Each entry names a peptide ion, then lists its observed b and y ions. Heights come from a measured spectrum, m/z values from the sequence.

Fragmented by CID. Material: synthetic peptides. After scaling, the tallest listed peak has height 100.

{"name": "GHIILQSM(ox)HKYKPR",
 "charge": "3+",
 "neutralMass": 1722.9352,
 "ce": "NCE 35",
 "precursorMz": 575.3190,
 "peakList": {"175.119": [2, "y1"],"195.088": [22, "b2"],"211.132": [1, "b4^2+"],"272.172": [3, "y2"],"282.169": [1, "y4^2+"],"308.172": [22, "b3"],"331.703": [1, "b6^2+"],"346.216": [3, "y5^2+"],"375.219": [1, "b7^2+"],"400.267": [4, "y3"],"414.746": [2, "y6^2+"],"421.256": [6, "b4"],"488.263": [5, "y7^2+"],"517.266": [5, "b9^2+"],"531.779": [8, "y8^2+"],"534.340": [8, "b5"],"563.330": [44, "y4"],"581.313": [1, "b10^2+"],"595.809": [9, "y9^2+"],"652.351": [32, "y10^2+"],"662.398": [4, "b6"],"662.845": [4, "b11^2+"],"691.425": [5, "y5"],"708.893": [92, "y11^2+"],"749.430": [2, "b7"],"765.435": [100, "y12^2+"],"775.419": [2, "b13^2+"],"828.484": [2, "y6"],"833.964": [1, "y13^2+"],"896.466": [1, "b8"],"975.519": [1, "y7"],"1033.525": [1, "b9"],"1062.551": [1, "y8"],"1161.620": [1, "b10"],"1190.610": [1, "y9"],"1303.694": [1, "y10"],"1324.683": [1, "b11"]}}

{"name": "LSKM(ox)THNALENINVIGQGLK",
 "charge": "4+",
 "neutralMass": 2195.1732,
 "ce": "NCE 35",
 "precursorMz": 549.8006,
 "peakList": {"165.113": [1, "b3^2+"],"201.123": [1, "b2"],"223.142": [1, "y4^2+"],"260.197": [1, "y2"],"308.195": [12, "y6^2+"],"317.218": [2, "y3"],"329.218": [1, "b3"],"338.180": [2, "b9^3+"],"357.684": [5, "b6^2+"],"357.729": [5, "y7^2+"],"381.194": [1, "b10^3+"],"414.705": [12, "b7^2+"],"414.751": [12, "y8^2+"],"419.208": [3, "b11^3+"],"445.277": [3, "y4"],"450.224": [2, "b8^2+"],"456.903": [10, "b12^3+"],"471.293": [5, "y9^2+"],"476.254": [1, "b4"],"494.917": [50, "b13^3+"],"502.298": [66, "y5"],"506.766": [4, "b9^2+"],"527.940": [100, "b14^3+"],"528.314": [100, "y10^2+"],"540.634": [21, "y15^3+"],"565.635": [13, "b15^3+"],"571.287": [5, "b10^2+"],"577.301": [4, "b5"],"584.642": [4, "b16^3+"],"615.382": [63, "y6"],"623.328": [1, "y17^3+"],"627.328": [3, "b17^3+"],"628.309": [28, "b11^2+"],"646.335": [5, "b18^3+"],"666.026": [2, "y18^3+"],"684.030": [8, "b19^3+"],"684.851": [37, "b12^2+"],"684.896": [37, "y13^2+"],"714.360": [14, "b6"],"714.451": [14, "y7"],"741.872": [69, "b13^2+"],"741.917": [69, "y14^2+"],"791.406": [52, "b14^2+"],"810.447": [3, "y15^2+"],"828.403": [12, "b7"],"828.494": [12, "y8"],"847.948": [1, "b15^2+"],"876.459": [1, "b16^2+"],"899.440": [1, "b8"],"940.488": [1, "b17^2+"],"941.578": [1, "y9"],"968.999": [2, "b18^2+"],"998.536": [1, "y18^2+"],"1012.524": [1, "b9"],"1025.541": [1, "b19^2+"],"1042.052": [1, "y19^2+"],"1055.621": [1, "y10"],"1141.567": [1, "b10"],"1255.610": [1, "b11"]}}

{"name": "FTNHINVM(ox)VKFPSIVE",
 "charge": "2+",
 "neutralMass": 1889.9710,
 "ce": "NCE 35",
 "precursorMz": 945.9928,
 "peakList": {"360.213": [2, "y3"],"363.166": [2, "b3"],"447.245": [2, "y4"],"487.232": [1, "b8^2+"],"500.225": [14, "b4"],"533.286": [1, "y9^2+"],"536.766": [2, "b9^2+"],"544.298": [58, "y5"],"613.309": [50, "b5"],"639.842": [3, "y11^2+"],"674.348": [10, "b11^2+"],"691.366": [50, "y6"],"696.384": [4, "y12^2+"],"722.874": [5, "b12^2+"],"727.352": [26, "b6"],"764.913": [39, "y13^2+"],"766.390": [16, "b13^2+"],"819.461": [60, "y7"],"821.935": [26, "y14^2+"],"822.932": [99, "b14^2+"],"826.421": [76, "b7"],"872.459": [100, "y15^2+"],"872.466": [100, "b15^2+"],"918.529": [36, "y8"]}}

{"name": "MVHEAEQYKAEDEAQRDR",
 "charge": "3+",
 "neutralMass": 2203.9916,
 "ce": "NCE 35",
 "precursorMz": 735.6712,
 "peakList": {"223.627": [1, "y3^2+"],"231.116": [1, "b2"],"249.112": [3, "b4^2+"],"290.146": [1, "y2"],"323.175": [3, "y5^2+"],"349.152": [1, "b6^2+"],"368.175": [15, "b3"],"387.696": [14, "y6^2+"],"413.182": [1, "b7^2+"],"445.210": [4, "y7^2+"],"446.247": [1, "y3"],"494.713": [1, "b8^2+"],"497.218": [9, "b4"],"509.731": [1, "y8^2+"],"545.250": [4, "y9^2+"],"568.255": [6, "b5"],"574.306": [1, "y4"],"594.279": [1, "b10^2+"],"609.297": [3, "y10^2+"],"645.343": [1, "y5"],"690.829": [9, "y11^2+"],"697.297": [4, "b6"],"716.314": [2, "b12^2+"],"754.858": [10, "y12^2+"],"774.385": [5, "y6"],"780.835": [1, "b13^2+"],"819.379": [26, "y13^2+"],"825.356": [3, "b7"],"854.898": [97, "y14^2+"],"880.383": [1, "b15^2+"],"889.412": [2, "y7"],"919.419": [100, "y15^2+"],"958.434": [3, "b16^2+"],"987.949": [68, "y16^2+"],"988.419": [68, "b8"],"1015.947": [31, "b17^2+"],"1018.455": [1, "y8"],"1037.483": [7, "y17^2+"],"1089.492": [1, "y9"],"1116.514": [1, "b9"],"1187.551": [1, "b10"],"1217.587": [1, "y10"],"1316.594": [1, "b11"],"1431.621": [4, "b12"],"1560.663": [1, "b13"],"1631.701": [1, "b14"],"1759.759": [1, "b15"]}}

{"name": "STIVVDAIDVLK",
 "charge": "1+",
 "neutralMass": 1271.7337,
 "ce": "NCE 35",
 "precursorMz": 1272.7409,
 "peakList": {"359.265": [1, "y3"],"401.239": [16, "b4"],"474.292": [30, "y4"],"500.308": [24, "b5"],"587.376": [31, "y5"],"615.335": [9, "b6"],"658.413": [100, "y6"],"686.372": [38, "b7"],"773.440": [36, "y7"],"799.456": [34, "b8"],"872.509": [25, "y8"],"914.483": [46, "b9"],"971.577": [15, "y9"],"1013.551": [25, "b10"],"1084.661": [8, "y10"],"1126.635": [8, "b11"],"1185.709": [2, "y11"]}}